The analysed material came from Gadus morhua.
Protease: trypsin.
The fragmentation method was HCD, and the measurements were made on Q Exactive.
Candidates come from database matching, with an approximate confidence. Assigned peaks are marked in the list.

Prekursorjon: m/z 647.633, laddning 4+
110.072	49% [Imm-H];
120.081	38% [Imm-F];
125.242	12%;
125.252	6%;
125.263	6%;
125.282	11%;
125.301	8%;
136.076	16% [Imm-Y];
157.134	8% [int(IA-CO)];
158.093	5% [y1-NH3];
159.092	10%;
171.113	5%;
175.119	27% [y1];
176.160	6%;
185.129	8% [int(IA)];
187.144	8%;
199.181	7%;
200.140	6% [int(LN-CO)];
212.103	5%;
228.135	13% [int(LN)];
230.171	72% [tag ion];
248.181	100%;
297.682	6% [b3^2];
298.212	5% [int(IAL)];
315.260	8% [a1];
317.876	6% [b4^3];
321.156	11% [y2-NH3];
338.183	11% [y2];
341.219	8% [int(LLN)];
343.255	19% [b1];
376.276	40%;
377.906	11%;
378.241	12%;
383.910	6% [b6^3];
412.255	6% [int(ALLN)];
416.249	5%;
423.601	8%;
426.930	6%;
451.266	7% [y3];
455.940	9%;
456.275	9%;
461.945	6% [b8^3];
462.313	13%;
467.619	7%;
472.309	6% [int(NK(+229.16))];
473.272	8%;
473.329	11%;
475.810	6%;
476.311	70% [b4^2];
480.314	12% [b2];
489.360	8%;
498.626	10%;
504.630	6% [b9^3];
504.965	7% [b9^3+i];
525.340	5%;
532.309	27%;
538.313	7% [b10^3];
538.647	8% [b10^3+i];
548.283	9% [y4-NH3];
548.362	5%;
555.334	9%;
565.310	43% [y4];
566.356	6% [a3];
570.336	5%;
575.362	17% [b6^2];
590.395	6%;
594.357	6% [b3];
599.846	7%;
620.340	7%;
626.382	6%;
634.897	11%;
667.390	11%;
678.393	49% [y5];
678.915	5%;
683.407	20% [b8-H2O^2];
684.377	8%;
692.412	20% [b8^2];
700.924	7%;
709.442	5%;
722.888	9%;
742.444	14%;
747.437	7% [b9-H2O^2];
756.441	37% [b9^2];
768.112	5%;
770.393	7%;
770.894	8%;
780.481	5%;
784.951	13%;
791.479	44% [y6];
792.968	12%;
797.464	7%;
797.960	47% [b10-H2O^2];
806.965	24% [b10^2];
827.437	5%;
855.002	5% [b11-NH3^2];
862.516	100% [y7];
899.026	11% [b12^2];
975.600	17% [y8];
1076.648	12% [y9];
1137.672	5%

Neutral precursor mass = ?
Using (m/z − 1.00728) × 4, the mass is 2586.503 Da.

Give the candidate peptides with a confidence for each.
1. (+229.16)-LHNK(+229.16)PTFSQTIALLNIYR (99%)

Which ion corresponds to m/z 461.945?
mz=461.945; ion=b8^3; description=the first 8 residues (LHNKPTFS), charge 3+